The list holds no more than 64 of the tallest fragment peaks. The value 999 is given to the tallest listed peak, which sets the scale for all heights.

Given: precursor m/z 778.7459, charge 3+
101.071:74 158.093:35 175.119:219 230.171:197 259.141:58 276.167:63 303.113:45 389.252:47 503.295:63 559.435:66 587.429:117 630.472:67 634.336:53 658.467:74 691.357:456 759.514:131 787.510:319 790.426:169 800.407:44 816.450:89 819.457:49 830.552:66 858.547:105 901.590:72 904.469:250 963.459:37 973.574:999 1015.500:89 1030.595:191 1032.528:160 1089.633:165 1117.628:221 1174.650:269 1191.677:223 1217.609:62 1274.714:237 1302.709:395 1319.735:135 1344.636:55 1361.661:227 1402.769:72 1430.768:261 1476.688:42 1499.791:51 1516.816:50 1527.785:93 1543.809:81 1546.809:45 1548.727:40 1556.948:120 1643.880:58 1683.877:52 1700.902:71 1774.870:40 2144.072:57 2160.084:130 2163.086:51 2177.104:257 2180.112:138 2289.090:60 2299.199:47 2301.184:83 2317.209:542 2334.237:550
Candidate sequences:
1. [+229.1629]-K[+229.1629]AEADGSGQQNVGMNLTR: very high, 99%
PTMs: a TMT 6/10/11-plex tag on the N-terminus and a TMT 6/10/11-plex tag on K1; Molecular formula: C90[13C]8H166N28[15N]2O33S; Explained intensity: 74%; Cleavages seen: 17 of 17; Protein match: Polyhomeotic-like protein 1 (PHC1, P78364); Protein positions: 338-355; Protein's organism: Homo sapiens
Identified fragments: y1 175.119; y2 276.167; y3 389.252; y4 503.295; y5 634.336; y6 691.357; y7 790.426; y8 904.469; y9 1032.528; y11 1217.609; y13 1361.661; y14 1476.688; b1 587.429; b2 658.467; b3 787.510; b4 858.547; b5 973.574; b6 1030.595; b7 1117.628; b8 1174.650; b9 1302.709; b10 1430.768; b12 1643.880; b13 1700.902; y1-NH3 158.093; y2-NH3 259.141; y9-NH3 1015.500; y13-NH3 1344.636; b11-NH3 1527.785; b13-NH3 1683.877; a1 559.435; a2 630.472; a3 759.514; a4 830.552; a7 1089.633; a9 1274.714; a10 1402.769; prec 2334.237; internal GMN 303.113; Imm-Q 101.071; tag ion 230.171

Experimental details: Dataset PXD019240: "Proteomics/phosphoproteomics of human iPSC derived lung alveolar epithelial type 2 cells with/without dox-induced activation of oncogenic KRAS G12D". The sample material stems from Homo sapiens. Sample conditions: strain: iPSC line with NKX2-1 GFP and SFTPC tdTomato reporters; material: iPSC-derived alveolar epithelial type 2 cells; genotype: doxycycline-inducible KRAS G12D in AAVS1; extract: whole proteome; tmt mix: doxycycline vs vehicle. Protease for the digest: trypsin. Run on Q Exactive HF-X. Multiply charged fragments may be listed at their singly charged m/z, since the data were charge-deconvoluted.